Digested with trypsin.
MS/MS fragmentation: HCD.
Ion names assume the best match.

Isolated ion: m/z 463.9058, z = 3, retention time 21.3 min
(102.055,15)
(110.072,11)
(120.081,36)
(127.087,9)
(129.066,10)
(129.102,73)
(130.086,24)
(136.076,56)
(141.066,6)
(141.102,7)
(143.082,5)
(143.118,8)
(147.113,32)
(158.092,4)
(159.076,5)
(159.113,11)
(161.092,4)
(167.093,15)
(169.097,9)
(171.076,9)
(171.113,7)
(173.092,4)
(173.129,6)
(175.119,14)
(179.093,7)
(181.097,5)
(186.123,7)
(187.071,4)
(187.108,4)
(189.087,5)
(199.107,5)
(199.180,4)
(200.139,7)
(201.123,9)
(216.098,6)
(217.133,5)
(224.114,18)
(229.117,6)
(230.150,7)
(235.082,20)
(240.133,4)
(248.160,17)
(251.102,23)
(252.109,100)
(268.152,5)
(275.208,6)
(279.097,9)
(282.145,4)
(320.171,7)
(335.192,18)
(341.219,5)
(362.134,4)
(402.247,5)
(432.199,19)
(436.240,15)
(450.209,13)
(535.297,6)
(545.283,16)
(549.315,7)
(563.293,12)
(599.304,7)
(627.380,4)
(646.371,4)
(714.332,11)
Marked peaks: 147.113 = y1; 248.160 = y2; 335.192 = y3; 436.240 = y4; 599.304 = y5; 714.332 = y6; 252.109 = b2; 450.209 = b4; 563.293 = b5; 129.102 = y1-H2O; 130.086 = y1-NH3; 230.150 = y2-H2O; 432.199 = b4-H2O; 545.283 = b5-H2O; 224.114 = a2; 535.297 = a5; 161.092 = internal TS-CO; 171.076 = internal TS-H2O; 171.113 = internal PT-CO; 181.097 = internal PT-H2O; 189.087 = internal TS; 199.107 = internal PT; 201.123 = internal ID-CO; 229.117 = internal ID; 251.102 = internal DY-CO; 279.097 = internal DY; 110.072 = immonium H; 136.076 = immonium Y
Ranking: {"(cam)-GHPTLIDYTSTK": "55%", "GH(cam)PTLIDYTSTK": "20%", "none of these": "25%"}
Neutral mass: 1388.696 Da